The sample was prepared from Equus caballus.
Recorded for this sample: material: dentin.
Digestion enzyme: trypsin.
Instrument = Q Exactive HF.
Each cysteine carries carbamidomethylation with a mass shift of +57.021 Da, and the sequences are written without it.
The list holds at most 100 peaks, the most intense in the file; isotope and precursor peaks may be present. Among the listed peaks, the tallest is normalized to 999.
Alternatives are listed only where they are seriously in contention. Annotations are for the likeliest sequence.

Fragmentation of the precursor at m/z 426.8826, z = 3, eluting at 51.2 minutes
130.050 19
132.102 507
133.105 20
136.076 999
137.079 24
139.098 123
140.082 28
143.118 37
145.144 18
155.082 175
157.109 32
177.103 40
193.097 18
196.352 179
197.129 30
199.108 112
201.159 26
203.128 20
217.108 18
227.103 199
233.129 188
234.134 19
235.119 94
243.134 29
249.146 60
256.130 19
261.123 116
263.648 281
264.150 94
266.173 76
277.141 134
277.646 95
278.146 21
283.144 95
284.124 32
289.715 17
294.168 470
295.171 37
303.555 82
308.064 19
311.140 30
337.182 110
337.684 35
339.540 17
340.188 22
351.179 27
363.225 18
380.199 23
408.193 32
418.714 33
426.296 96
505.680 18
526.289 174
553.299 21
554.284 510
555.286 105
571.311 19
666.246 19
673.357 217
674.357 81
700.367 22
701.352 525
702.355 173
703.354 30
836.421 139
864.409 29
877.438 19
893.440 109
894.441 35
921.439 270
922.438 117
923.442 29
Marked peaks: 132.102 y1, 294.168 b2, 554.284 b4, 277.646 b4²⁺, 701.352 b5, 351.179 b5²⁺, 864.409 b6, 921.439 b7, 243.134 y2-H2O, 340.188 y3-H2O, 277.141 b2-NH3, 266.173 a2, 363.225 a3, 526.289 a4, 673.357 a5, 836.421 a6, 893.440 a7, 155.082 int. GP, 199.108 int. PE-CO, 227.103 int. PE, 233.129 int. PY-CO, 235.119 int. HP, 261.123 int. PY, 283.144 int. YF-CO, 284.124 int. GPE, 311.140 int. YF, 408.193 int. PYF, 136.076 Imm-Y, 133.105 y1+i, 137.079 Imm-Y+i, 234.134 int. PY-CO+i, 278.146 b4²⁺+i, 295.171 b2+i, 555.286 b4+i, 674.357 a5+i, 702.355 b5+i, 703.354 b5+2i, 894.441 a7+i, 922.438 b7+i, 923.442 b7+2i
Putative IDs:
- RHPYFYGPEL (0.99)
Chemical formula: C62H83N15O15
Share of listed intensity explained: 79%
Backbone bonds with an ion: 6 of 9
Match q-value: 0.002
From protein: Albumin (ALB, P35747)
Neutral mass: 1277.626 Da
Peptide ends: one end was not made by the enzyme
Stretches of unproven order: R1-H2, P3-Y4, P8-E9